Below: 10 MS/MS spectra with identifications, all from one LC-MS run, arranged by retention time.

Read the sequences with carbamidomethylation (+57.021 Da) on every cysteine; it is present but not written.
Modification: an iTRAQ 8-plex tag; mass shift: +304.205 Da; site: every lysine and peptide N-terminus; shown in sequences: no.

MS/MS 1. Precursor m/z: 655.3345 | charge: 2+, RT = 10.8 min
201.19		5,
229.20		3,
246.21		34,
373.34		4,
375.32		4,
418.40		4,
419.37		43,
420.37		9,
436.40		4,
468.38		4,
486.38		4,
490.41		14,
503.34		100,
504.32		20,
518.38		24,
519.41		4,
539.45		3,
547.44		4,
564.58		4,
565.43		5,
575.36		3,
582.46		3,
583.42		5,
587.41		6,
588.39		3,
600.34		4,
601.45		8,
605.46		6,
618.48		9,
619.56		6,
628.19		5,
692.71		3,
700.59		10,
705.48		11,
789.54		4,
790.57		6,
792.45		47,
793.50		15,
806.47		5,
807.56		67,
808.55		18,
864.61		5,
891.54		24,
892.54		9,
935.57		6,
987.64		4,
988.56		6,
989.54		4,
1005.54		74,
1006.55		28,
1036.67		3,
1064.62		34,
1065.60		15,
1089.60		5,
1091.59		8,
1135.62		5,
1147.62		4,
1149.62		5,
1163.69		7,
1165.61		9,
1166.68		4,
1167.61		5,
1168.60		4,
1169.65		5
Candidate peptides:
  NVSSDGAEAR (prob. 0.99)
Ion assignments:
229.20,y2-NH3
246.21,y2
375.32,y3
419.37,b1
420.37,b1 13C
486.38,y5-NH3
490.41,a2
503.34,y5
504.32,y5 13C
518.38,b2
519.41,b2 13C
587.41,b3-H2O
600.34,y6-H2O
601.45,y6-NH3
605.46,b3
618.48,y6
705.48,y7
789.54,b5-H2O
790.57,b5-NH3
792.45,y8
793.50,y8 13C
807.56,b5
808.55,b5 13C
864.61,b6
891.54,y9
892.54,y9 13C
935.57,b7
1064.62,b8
1065.60,b8 13C
1135.62,b9

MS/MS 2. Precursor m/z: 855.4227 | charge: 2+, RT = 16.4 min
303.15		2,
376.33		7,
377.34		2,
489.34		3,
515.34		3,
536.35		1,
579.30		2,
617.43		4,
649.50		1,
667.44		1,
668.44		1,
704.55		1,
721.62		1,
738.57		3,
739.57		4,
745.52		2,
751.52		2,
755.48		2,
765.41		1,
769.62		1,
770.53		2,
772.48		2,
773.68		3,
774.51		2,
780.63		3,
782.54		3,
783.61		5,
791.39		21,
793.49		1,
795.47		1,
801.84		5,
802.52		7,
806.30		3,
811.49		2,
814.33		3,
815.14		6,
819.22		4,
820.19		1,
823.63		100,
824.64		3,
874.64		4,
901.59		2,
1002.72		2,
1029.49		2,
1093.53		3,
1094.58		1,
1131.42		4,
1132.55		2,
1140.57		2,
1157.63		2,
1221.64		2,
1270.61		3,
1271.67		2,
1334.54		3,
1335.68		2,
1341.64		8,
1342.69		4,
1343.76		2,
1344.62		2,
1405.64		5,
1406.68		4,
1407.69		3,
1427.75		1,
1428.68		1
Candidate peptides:
  ALQQEQEM[+15.9949]EQR (prob. 0.90)
Ion assignments:
303.15,y2
376.33,b1
377.34,b1 13C
489.34,b2
617.43,b3
745.52,b4
819.22,y6-NH3
820.19,y6-NH3 13C
874.64,b5
1093.53,y8
1094.58,y8 13C
1131.42,b7
1132.55,b7 13C
1334.54,y10
1335.68,y10 13C

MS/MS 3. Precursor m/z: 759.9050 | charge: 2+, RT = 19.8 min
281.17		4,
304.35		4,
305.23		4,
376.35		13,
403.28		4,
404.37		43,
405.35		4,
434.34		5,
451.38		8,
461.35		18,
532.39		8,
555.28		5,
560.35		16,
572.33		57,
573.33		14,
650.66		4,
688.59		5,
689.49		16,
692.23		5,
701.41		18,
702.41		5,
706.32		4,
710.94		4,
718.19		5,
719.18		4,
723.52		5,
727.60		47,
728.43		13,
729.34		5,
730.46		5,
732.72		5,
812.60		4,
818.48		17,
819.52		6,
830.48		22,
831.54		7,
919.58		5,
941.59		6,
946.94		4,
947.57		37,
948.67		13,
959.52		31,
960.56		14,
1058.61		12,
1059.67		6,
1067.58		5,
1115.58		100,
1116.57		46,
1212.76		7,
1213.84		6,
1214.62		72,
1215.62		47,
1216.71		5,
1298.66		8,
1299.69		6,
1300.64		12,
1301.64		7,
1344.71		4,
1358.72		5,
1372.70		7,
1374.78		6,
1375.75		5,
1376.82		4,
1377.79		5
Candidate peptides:
  VGVEEEPTAQR (prob. 0.99)
Ion assignments:
376.35,a1
404.37,b1
405.35,b1 13C
461.35,b2
532.39,a3
555.28,y5-NH3
560.35,b3
572.33,y5
573.33,y5 13C
689.49,b4
701.41,y6
702.41,y6 13C
818.48,b5
819.52,b5 13C
830.48,y7
831.54,y7 13C
919.58,a6
941.59,y8-H2O
947.57,b6
948.67,b6 13C
959.52,y8
960.56,y8 13C
1058.61,y9
1059.67,y9 13C
1115.58,y10
1116.57,y10 13C
1216.71,b9
1344.71,b10

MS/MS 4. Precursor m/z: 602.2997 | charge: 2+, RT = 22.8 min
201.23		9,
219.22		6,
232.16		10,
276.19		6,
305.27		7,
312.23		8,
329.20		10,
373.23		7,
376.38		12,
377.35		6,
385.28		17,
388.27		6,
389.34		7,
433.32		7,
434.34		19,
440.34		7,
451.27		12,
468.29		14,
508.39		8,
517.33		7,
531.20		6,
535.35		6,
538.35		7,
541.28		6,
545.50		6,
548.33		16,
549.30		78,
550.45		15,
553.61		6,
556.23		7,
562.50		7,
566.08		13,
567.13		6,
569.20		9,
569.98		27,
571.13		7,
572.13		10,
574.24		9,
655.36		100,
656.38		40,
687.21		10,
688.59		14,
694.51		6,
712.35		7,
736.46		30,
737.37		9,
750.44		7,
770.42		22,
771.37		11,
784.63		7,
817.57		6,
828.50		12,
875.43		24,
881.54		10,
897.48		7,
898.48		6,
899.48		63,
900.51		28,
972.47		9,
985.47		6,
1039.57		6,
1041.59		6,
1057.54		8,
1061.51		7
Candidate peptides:
  EDYYPGR (prob. 0.95)
Ion assignments:
232.16,y2
312.23,y3-NH3
329.20,y3
434.34,b1
531.20,b2-H2O
549.30,b2
550.45,b2 13C
655.36,y5
656.38,y5 13C
694.51,b3-H2O
712.35,b3
770.42,y6
771.37,y6 13C
875.43,b4
972.47,b5

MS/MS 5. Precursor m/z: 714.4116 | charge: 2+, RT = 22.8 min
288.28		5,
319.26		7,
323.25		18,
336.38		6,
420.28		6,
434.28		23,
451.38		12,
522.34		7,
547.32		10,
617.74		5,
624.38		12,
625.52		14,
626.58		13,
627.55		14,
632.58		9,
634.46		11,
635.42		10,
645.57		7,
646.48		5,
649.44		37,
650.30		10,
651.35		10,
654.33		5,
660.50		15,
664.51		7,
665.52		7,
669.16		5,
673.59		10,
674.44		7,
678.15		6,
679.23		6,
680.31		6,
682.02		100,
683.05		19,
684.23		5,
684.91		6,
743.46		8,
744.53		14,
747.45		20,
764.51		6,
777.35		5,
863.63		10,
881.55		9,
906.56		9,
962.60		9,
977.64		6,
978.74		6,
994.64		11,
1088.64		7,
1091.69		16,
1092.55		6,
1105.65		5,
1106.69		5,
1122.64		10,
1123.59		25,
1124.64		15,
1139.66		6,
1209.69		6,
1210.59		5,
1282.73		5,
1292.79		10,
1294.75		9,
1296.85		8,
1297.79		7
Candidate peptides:
  EITEEAK (prob. 0.90)
Ion assignments:
434.28,b1
451.38,y1
522.34,y2
547.32,b2
634.46,y3-NH3
777.35,b4
881.55,y5
906.56,b5
994.64,y6

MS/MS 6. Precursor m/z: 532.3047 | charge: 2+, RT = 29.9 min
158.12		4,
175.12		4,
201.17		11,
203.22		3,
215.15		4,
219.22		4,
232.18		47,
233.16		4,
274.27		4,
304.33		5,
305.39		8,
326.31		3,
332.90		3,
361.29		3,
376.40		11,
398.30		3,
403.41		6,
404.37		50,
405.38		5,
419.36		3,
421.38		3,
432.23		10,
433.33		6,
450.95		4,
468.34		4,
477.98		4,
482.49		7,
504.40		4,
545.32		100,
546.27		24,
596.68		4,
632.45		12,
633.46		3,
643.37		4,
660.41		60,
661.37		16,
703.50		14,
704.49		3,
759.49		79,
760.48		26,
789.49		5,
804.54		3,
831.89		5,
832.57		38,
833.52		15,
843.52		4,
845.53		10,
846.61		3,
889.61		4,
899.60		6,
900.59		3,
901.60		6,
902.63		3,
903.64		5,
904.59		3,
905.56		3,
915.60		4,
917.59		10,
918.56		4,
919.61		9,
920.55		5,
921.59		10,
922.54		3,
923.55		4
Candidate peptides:
  VDIAEGR (prob. 0.99)
Ion assignments:
158.12,y1-NH3
175.12,y1
215.15,y2-NH3
232.18,y2
361.29,y3
376.40,a1
404.37,b1
405.38,b1 13C
432.23,y4
545.32,y5
546.27,y5 13C
632.45,b3
633.46,b3 13C
643.37,y6-NH3
660.41,y6
661.37,y6 13C
703.50,b4
704.49,b4 13C
804.54,a5
832.57,b5
833.52,b5 13C
889.61,b6

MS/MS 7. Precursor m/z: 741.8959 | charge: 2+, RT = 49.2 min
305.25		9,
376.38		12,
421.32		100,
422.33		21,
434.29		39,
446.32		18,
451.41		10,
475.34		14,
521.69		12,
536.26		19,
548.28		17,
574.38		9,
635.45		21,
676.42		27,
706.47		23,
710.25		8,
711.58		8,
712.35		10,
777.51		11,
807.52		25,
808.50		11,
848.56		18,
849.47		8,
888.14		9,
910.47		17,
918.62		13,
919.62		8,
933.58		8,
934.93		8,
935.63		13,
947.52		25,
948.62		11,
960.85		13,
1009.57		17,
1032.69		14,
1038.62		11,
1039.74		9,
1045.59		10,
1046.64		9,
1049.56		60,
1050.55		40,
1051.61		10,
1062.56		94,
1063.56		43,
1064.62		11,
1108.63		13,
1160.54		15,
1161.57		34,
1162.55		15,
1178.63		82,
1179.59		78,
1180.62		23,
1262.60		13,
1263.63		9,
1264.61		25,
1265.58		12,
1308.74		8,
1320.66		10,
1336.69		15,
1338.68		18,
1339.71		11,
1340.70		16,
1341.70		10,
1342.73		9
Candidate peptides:
  ENQTAVDVFR (prob. 0.99)
Ion assignments:
421.32,y3
422.33,y3 13C
434.29,b1
536.26,y4
548.28,b2
635.45,y5
676.42,b3
706.47,y6
777.51,b4
807.52,y7
808.50,y7 13C
848.56,b5
849.47,b5 13C
935.63,y8
947.52,b6
948.62,b6 13C
1045.59,b7-NH3
1046.64,b7-NH3 13C
1049.56,y9
1050.55,y9 13C
1062.56,b7
1063.56,b7 13C
1161.57,b8
1162.55,b8 13C
1308.74,b9

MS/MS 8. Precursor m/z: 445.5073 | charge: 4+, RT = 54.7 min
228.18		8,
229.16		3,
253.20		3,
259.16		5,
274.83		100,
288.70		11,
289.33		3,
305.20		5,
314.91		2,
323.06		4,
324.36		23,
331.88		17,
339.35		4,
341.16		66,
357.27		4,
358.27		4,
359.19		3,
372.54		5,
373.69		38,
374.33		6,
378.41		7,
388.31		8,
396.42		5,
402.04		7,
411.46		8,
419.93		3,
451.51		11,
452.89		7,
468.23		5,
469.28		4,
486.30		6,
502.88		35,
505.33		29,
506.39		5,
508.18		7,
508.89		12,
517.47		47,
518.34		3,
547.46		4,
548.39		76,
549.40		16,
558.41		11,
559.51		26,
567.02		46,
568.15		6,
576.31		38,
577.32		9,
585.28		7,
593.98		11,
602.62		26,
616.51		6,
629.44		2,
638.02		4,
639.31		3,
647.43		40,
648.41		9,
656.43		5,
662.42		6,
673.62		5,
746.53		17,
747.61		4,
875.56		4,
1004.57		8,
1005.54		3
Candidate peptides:
  EAAAVEELNPK (prob. 0.99)
Ion assignments:
274.83,y2++
288.70,b3++
324.36,b4++
331.88,y3++
373.69,b5++
388.31,y4++
451.51,y1
452.89,y5++
502.88,b7++
505.33,b2
506.39,b2 13C
517.47,y6++
548.39,y2
549.40,y2 13C
559.51,b8++
567.02,y7++
576.31,b3
577.32,b3 13C
602.62,y8++
616.51,b9++
638.02,y9++
647.43,b4
648.41,b4 13C
662.42,y3
673.62,y10++
746.53,b5
747.61,b5 13C
875.56,b6
1004.57,b7
1005.54,b7 13C

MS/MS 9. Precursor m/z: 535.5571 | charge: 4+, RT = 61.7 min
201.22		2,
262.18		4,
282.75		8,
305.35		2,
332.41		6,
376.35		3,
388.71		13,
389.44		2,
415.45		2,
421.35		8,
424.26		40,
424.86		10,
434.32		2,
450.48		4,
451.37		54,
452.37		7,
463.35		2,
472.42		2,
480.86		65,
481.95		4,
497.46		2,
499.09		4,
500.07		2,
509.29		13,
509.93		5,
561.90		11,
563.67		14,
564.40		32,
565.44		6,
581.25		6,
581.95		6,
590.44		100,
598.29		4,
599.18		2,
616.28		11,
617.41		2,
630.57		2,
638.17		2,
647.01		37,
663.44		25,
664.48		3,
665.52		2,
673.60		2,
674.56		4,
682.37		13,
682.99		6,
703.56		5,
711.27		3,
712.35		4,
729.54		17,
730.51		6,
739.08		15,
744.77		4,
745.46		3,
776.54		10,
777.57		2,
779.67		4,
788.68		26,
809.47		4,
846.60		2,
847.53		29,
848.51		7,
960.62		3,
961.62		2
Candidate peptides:
  ASAELALGENSEVLK (prob. 0.99)
Ion assignments:
282.75,y2++
376.35,b1
424.26,b6++
451.37,y1
452.37,y1 13C
463.35,b2
480.86,b7++
509.29,b8++
561.90,y7++
564.40,y2
565.44,y2 13C
590.44,y8++
647.01,y9++
663.44,b4 or y3
682.37,y10++
739.08,y11++ or b12++
776.54,b5
777.57,b5 13C
788.68,b13++
847.53,b6
848.51,b6 13C
960.62,b7

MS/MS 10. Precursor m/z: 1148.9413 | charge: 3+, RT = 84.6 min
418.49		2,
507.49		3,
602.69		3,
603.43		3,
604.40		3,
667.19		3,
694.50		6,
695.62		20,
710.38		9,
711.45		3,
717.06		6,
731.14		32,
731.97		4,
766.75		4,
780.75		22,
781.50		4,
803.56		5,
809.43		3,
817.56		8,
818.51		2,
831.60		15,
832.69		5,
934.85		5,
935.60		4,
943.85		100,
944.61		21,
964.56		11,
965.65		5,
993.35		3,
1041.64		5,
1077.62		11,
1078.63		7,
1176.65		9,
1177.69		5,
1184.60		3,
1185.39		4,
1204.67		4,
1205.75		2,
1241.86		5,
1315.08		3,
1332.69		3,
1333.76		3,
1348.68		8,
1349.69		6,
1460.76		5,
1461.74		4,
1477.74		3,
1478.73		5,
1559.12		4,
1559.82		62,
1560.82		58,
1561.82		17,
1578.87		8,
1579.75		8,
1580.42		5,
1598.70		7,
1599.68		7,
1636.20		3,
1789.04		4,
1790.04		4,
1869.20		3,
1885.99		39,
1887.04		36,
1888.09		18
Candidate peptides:
  LFEHPLYQGAVPPLTEGDVLFNVNSDIR (prob. 0.99)
Ion assignments:
418.49,b1
604.40,y5
694.50,b3
695.62,b9++
731.14,b10++
780.75,b11++
803.56,a4
817.56,y7
818.51,y7 13C
831.60,b4
832.69,b4 13C
943.85,y17++
964.56,y8
965.65,y8 13C
993.35,y18++
1041.64,b6
1077.62,y9
1078.63,y9 13C
1176.65,y10
1177.69,y10 13C
1184.60,b19++
1204.67,b7
1205.75,b7 13C
1332.69,b8
1333.76,b8 13C
1348.68,y12
1349.69,y12 13C
1477.74,y13
1559.82,b11
1560.82,b11 13C
1578.87,y14
1579.75,b26++
1789.04,y16
1790.04,y16 13C
1885.99,y17
1887.04,y17 13C

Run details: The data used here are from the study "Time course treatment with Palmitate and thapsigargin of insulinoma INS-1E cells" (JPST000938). Organism(s): Rattus rattus. Conditions of this sample: material: INS-1E insulinoma cells; strain: INS-1E. Cleavage enzyme: trypsin. The spectra come from LTQ Orbitrap Velos, and fragmentation was by CID. MS2 resolution: low (0.5 m/z tolerance).